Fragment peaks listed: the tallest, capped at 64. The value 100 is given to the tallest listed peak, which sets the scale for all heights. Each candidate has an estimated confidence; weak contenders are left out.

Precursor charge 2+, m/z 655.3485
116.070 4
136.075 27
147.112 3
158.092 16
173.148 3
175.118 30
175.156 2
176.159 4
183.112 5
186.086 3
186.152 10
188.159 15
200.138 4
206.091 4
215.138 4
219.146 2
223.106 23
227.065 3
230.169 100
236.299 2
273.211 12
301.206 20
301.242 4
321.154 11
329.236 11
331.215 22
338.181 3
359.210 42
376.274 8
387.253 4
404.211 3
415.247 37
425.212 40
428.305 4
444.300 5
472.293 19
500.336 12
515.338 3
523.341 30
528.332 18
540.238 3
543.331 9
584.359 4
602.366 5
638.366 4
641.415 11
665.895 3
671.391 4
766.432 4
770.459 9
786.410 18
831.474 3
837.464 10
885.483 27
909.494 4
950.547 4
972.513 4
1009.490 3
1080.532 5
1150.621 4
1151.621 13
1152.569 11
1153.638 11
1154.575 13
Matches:
- (tmt)-ANILEDSYR (99%)
Elemental formula: C54[13C]4H93N14[15N]O19
Calculated monoisotopic mass: 1308.6877 Da
Share of listed intensity explained: 51%
Backbone bonds with an ion: 8 of 8
Order not fixed by the main ion series: none
Peak identities: 230.169 [whole tag] | 425.212 [y3] | 415.247 [b2] | 175.118 [y1] | 136.075 [imm. Y] | 885.483 [b6] | 301.206 [b1] | 528.332 [b3] | 158.092 [y1-NH3] | 273.211 [a1] | 500.336 [a3] | 321.154 [y2-NH3] | 641.415 [b4] | 770.459 [b5] | 972.513 [b7] | 387.253 [a2] | 1009.490 [y8] | 540.238 [y4] | 338.181 [y2]

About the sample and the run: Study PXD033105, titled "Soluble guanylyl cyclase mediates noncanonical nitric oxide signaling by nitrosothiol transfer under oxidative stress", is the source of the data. Species listed for the study: Mus musculus and Rattus norvegicus. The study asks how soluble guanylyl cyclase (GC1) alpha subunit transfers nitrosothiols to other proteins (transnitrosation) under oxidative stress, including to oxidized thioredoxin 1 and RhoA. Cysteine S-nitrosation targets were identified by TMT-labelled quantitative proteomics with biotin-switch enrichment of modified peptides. The protein sample was treated with trypsin for digestion. Instrument: Q Exactive HF.